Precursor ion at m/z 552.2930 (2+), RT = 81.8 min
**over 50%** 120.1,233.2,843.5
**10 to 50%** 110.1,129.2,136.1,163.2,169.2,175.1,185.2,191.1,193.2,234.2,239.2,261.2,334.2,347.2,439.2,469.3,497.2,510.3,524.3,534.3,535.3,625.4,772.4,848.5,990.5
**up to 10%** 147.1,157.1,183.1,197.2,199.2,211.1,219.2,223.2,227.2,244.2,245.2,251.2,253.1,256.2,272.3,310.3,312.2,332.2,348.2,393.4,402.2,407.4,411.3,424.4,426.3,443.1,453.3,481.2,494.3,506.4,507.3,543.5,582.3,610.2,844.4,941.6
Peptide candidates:
1. LFAFDYLSK, probability 0.99
Modified residues: none | Elemental formula: C55H78N10O14 | Error: +1.4 ppm | Intensity explained: 53% | Cleavages seen: 8 of 8 | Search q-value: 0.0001 | Neutral mass: 1102.571 Da
Labelled peaks: 120.1 is imm F | 129.2 is y1-18 | 136.1 is imm Y | 147.1 is y1 | 233.2 is a2 | 234.2 is y2 | 244.2 is b2-17 | 261.2 is b2 | 332.2 is b3 | 347.2 is y3 | 510.3 is y4 | 543.5 is parent-18(2+) | 625.4 is y5 | 772.4 is y6 | 843.5 is y7 | 844.4 is y7 isotope | 990.5 is y8

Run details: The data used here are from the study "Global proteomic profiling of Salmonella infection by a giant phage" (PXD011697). Material from Salmonella phage SPN3US was analysed. Proteolytic enzyme: trypsin. The experiment used Orbitrap Fusion Lumos as its mass spectrometer. MS2 resolution: low (0.5 m/z tolerance).